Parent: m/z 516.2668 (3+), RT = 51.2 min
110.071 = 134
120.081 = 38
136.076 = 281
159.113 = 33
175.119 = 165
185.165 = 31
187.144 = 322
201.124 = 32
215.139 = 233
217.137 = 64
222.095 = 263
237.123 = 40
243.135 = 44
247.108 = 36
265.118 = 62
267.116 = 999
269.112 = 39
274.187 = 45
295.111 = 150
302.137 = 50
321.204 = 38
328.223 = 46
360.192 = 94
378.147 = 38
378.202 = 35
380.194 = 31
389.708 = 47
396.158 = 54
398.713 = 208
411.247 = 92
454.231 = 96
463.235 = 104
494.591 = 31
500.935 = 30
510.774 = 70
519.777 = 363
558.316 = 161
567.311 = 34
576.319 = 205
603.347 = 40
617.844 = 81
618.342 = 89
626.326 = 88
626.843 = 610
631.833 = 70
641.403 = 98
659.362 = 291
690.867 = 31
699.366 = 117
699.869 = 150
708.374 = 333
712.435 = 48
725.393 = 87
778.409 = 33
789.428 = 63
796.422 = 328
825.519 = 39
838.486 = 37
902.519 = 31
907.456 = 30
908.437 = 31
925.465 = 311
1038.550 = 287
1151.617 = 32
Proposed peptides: {"MYTILEHTFHVR": 0.99}
Modifications: none
Chemical formula: C71H107N19O18S
Monoisotopic mass: 1545.7762 Da
Bond coverage: 11 of 11
Order taken from the database: none
Fragment assignments:
110.071 = 134 = imm(H)
120.081 = 38 = imm(F)
136.076 = 281 = imm(Y)
159.113 = 33 = ?
175.119 = 165 = y1
185.165 = 31 = ?
187.144 = 322 = internal TI-28
201.124 = 32 = ?
215.139 = 233 = internal TI
217.137 = 64 = ?
222.095 = 263 = ?
237.123 = 40 = internal YT-28
243.135 = 44 = internal LE
247.108 = 36 = internal YT-18
265.118 = 62 = internal YT
267.116 = 999 = a2
269.112 = 39 = ?
274.187 = 45 = y2
295.111 = 150 = b2
302.137 = 50 = ?
321.204 = 38 = ?
328.223 = 46 = internal TIL
360.192 = 94 = internal YTI-18
378.147 = 38 = b3-18
378.202 = 35 = internal YTI
380.194 = 31 = internal LEH
389.708 = 47 = y6-18^2+
396.158 = 54 = b3
398.713 = 208 = y6^2+
411.247 = 92 = y3
454.231 = 96 = y7-18^2+
463.235 = 104 = y7^2+
494.591 = 31 = ?
500.935 = 30 = ?
510.774 = 70 = y8-18^2+
519.777 = 363 = y8^2+
558.316 = 161 = y4
567.311 = 34 = y9-18^2+
576.319 = 205 = y9^2+
603.347 = 40 = ?
617.844 = 81 = y10-18^2+
618.342 = 89 = y10-18^2+ isotope
626.326 = 88 = ?
626.843 = 610 = y10^2+
631.833 = 70 = ?
641.403 = 98 = ?
659.362 = 291 = y5
690.867 = 31 = ?
699.366 = 117 = y11-18^2+
699.869 = 150 = y11-18^2+ isotope
708.374 = 333 = y11^2+
712.435 = 48 = ?
725.393 = 87 = ?
778.409 = 33 = y6-18
789.428 = 63 = ?
796.422 = 328 = y6
825.519 = 39 = ?
838.486 = 37 = ?
902.519 = 31 = ?
907.456 = 30 = y7-18
908.437 = 31 = y7-17
925.465 = 311 = y7
1038.550 = 287 = y8
1151.617 = 32 = ?

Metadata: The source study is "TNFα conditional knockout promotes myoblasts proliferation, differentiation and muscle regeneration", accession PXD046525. The specimen is from Mus musculus. Sample conditions: material: primary myoblasts; genotype: floxed control (Tnf flox); time: 2 days differentiation; extract: cytoplasmic protein fraction. For digestion, trypsin was used. The fragmentation method was HCD, and the measurements were made on Orbitrap Exploris 480.